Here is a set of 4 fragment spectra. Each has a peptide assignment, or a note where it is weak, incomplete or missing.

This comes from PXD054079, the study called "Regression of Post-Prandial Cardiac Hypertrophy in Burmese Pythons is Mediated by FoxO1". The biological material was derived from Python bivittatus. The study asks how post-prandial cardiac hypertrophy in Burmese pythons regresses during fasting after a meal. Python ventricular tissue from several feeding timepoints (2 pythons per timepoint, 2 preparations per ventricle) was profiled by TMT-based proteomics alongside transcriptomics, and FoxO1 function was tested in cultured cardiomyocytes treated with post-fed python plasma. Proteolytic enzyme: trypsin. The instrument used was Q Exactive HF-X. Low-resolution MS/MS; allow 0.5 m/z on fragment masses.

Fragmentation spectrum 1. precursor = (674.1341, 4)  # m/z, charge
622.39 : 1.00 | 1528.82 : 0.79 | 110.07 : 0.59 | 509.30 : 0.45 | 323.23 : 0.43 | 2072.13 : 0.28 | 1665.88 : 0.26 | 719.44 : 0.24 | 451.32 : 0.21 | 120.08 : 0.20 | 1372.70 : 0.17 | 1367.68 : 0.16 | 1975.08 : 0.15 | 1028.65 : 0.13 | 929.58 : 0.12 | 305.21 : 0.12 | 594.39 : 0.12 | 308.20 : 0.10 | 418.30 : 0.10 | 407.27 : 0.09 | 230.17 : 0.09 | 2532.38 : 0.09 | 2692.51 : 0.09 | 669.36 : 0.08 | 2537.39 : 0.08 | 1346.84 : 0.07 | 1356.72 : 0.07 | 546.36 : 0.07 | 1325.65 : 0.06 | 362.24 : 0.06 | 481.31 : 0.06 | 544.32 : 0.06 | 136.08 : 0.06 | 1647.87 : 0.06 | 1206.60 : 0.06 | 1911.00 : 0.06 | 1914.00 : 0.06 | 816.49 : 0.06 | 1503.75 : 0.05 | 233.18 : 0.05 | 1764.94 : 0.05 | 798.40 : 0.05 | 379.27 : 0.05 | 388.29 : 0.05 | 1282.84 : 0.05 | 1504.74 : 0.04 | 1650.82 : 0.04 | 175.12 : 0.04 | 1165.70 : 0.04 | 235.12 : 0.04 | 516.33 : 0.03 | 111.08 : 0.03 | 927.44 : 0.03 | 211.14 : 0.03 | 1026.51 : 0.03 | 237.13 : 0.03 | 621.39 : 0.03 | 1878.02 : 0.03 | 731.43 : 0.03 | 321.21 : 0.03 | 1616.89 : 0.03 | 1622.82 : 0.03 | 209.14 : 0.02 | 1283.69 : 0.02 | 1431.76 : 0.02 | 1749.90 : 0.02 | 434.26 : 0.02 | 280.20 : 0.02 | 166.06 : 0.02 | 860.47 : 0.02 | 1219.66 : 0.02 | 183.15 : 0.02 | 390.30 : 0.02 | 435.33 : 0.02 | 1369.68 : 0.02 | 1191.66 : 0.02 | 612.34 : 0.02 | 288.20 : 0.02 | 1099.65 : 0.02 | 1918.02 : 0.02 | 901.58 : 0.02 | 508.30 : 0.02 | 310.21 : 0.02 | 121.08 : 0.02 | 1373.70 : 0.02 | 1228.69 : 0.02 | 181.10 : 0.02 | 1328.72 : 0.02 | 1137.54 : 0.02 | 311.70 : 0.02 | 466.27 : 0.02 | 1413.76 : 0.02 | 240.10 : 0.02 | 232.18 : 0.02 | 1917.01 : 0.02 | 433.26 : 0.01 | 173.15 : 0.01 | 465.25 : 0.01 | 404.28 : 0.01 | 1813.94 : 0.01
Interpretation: (ac)-M(ox)LGALAASGVVALLLLVVFVSLC(cam)YR, very likely, 90%
Modifications: acetylation on the N-terminus, oxidation on M1 and carbamidomethylation on C23; Molecular formula: C125H209N29O32S2; Calculated mass: 2692.5060 Da; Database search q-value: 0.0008; Protein: Kin of IRRE-like protein 3 (LOC103057141, A0A9F2WKH3); Neutral mass: 2692.507 Da
Labelled peaks:
- imm. F, 120.08
- imm. Y, 136.08
- y1, 175.12
- b6^2, 308.20
- y2-NH3, 321.21
- y3-NH3, 481.31
- a5, 516.33
- b5, 544.32
- y4-NH3, 594.39
- y13^2, 798.40
- y7-NH3, 927.44
- b10, 929.58
- y8-NH3, 1026.51
- b11, 1028.65
- b12, 1099.65
- b14, 1325.65
- y14, 1665.88
- y15, 1764.94

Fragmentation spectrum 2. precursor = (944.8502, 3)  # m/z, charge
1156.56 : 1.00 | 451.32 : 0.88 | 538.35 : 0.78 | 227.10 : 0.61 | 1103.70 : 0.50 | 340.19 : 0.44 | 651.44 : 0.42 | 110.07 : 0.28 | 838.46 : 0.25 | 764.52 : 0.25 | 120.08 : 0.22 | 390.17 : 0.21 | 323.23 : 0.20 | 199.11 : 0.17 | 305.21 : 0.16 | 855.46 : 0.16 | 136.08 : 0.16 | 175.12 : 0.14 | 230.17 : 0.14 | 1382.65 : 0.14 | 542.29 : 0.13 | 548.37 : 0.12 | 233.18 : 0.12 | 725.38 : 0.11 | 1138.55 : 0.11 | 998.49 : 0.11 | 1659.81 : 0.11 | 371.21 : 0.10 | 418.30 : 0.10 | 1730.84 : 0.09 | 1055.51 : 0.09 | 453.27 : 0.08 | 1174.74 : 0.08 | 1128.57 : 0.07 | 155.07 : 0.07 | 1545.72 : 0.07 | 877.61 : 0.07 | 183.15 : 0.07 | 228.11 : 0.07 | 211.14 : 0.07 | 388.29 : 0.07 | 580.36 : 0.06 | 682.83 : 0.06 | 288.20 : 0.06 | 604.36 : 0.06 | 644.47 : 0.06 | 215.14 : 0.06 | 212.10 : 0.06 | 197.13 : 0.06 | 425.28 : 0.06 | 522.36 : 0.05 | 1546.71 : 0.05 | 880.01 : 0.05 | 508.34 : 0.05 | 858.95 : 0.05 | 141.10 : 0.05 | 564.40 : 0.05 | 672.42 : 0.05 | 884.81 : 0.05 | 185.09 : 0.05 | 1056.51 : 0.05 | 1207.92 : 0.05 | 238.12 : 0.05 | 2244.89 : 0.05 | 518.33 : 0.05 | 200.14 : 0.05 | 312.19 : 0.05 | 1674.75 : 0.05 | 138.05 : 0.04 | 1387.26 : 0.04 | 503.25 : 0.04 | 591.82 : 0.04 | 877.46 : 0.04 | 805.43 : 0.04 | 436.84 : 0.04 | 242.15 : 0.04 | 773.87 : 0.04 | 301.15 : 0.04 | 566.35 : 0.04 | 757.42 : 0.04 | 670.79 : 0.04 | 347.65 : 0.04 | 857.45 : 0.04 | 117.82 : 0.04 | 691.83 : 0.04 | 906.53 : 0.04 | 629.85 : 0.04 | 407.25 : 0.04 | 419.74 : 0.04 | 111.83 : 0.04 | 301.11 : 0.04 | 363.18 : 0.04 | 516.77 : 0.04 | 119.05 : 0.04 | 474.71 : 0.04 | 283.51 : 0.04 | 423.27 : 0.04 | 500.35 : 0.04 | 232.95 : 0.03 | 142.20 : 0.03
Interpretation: (tmtpro)-FYSAEISLALNYLHERGIIYR, very likely, 90%
Modifications: a TMTpro tag on the N-terminus; Molecular formula: C126[13C]7H203N31[15N]2O35; Calculated mass: 2831.5295 Da; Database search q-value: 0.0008; Protein: Protein kinase C iota type (PRKCI, A0A9F5IR15); Neutral mass: 2831.529 Da
Labelled peaks:
- imm. H, 110.07
- imm. F, 120.08
- imm. Y, 136.08
- y1, 175.12
- b1^2, 227.10
- y3, 451.32
- y8^2, 522.36
- y4, 564.40
- y5-NH3, 604.36
- y10-H2O^2, 651.44
- y12^2, 773.87
- y7, 906.53
- b6-NH3, 998.49
- y9-H2O, 1138.55
- y9, 1156.56
- b12-NH3, 1659.81
- y14, 1730.84

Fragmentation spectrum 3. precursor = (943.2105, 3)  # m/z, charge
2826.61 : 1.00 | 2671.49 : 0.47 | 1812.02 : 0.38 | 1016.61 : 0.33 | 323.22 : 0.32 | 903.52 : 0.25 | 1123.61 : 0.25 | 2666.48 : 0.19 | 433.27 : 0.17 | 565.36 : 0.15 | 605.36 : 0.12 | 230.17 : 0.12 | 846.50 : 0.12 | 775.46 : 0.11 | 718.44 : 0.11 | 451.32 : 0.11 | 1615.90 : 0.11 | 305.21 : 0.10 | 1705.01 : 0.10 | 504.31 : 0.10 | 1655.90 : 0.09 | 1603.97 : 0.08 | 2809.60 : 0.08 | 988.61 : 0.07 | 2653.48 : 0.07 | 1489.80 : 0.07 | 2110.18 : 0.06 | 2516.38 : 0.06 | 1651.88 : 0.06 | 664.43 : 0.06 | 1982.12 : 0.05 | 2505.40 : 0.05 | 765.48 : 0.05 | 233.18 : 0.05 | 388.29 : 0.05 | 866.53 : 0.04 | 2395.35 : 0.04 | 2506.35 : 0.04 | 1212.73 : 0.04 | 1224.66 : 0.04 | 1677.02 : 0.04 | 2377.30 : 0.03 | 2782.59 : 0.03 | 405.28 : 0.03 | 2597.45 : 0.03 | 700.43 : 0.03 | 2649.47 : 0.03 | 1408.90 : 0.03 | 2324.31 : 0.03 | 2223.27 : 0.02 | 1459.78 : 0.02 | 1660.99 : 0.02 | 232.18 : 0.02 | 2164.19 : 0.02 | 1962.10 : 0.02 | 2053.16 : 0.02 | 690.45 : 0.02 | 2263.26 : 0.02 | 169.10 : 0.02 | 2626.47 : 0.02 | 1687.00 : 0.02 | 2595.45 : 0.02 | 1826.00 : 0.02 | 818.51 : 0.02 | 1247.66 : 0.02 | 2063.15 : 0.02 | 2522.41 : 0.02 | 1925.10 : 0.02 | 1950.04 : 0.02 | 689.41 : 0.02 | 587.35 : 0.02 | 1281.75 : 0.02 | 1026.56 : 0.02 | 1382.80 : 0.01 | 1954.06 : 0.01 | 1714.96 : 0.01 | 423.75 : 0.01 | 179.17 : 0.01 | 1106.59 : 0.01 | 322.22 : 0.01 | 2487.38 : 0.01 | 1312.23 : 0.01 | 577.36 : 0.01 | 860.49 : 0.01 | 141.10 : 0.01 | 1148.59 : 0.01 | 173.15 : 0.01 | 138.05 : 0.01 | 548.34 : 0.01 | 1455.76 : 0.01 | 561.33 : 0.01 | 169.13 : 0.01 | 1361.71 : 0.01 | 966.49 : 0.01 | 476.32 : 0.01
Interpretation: (tmtpro)-QAGVDAVK(tmtpro)IITGSDLQVYSVR, near certain, 98%
Modifications: a TMTpro tag on the N-terminus and a TMTpro tag on K8; Molecular formula: C113[13C]14H213N29[15N]4O38; Calculated mass: 2826.6100 Da; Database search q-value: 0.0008; Protein: Uncharacterized protein C2orf42 homolog (CUNH2orf42, A0A9F5IQE1); Neutral mass: 2826.610 Da
Labelled peaks:
- b5^2, 388.29
- a1, 405.28
- b1, 433.27
- b2, 504.31
- b3, 561.33
- y5-H2O, 605.36
- b5, 775.46
- b6, 846.50
- y10, 1123.61
- y11, 1224.66
- b10, 1603.97
- a11, 1677.02
- b11, 1705.01
- y15, 1982.12
- y16, 2053.16
- y19, 2324.31
- y20-H2O, 2377.30
- y20, 2395.35
- b20, 2653.48

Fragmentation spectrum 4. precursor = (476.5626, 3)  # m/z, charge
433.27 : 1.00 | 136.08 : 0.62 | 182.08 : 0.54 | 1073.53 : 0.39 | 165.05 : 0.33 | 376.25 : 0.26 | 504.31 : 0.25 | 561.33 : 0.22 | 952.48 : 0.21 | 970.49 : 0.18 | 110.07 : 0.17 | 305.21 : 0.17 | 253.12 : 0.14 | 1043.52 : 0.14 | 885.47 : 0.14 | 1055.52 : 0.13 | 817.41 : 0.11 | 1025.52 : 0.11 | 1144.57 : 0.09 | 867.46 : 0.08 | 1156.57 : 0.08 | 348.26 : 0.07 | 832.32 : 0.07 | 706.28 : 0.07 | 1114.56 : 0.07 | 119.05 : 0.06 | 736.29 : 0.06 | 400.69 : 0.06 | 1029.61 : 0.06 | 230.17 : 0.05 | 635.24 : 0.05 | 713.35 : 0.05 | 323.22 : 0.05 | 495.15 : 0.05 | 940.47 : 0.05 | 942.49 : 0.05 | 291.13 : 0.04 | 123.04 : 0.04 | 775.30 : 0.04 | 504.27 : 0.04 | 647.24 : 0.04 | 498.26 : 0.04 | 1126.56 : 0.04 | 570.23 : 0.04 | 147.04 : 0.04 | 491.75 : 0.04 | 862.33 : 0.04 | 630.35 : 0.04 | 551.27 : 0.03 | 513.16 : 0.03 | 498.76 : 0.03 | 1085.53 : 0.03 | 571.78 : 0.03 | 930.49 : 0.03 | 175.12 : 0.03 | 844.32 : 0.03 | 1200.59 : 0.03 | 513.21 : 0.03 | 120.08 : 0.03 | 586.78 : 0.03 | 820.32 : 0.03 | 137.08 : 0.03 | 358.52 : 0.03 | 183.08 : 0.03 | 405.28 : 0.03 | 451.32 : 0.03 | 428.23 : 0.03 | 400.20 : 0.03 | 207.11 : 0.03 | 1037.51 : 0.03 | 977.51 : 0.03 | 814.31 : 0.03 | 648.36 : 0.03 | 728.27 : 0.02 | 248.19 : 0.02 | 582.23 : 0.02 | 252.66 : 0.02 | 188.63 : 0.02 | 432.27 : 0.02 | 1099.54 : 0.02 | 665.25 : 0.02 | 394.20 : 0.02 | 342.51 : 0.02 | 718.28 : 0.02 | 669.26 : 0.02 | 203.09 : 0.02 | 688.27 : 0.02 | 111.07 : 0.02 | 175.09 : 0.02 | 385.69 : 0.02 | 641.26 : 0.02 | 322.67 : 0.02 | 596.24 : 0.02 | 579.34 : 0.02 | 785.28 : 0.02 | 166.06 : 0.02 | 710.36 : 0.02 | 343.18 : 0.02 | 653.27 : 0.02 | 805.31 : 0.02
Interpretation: (tmtpro)-ADSSQMAEER, toss-up, 55%; something else, toss-up, 45%
Neutral mass: 1426.666 Da
Labelled peaks:
- y1, 175.12
- y4^2, 253.12
- a1, 348.26
- b1, 376.25
- y3, 433.27
- y4, 504.31
- b3-NH3, 561.33
- y5, 635.24
- b4, 665.25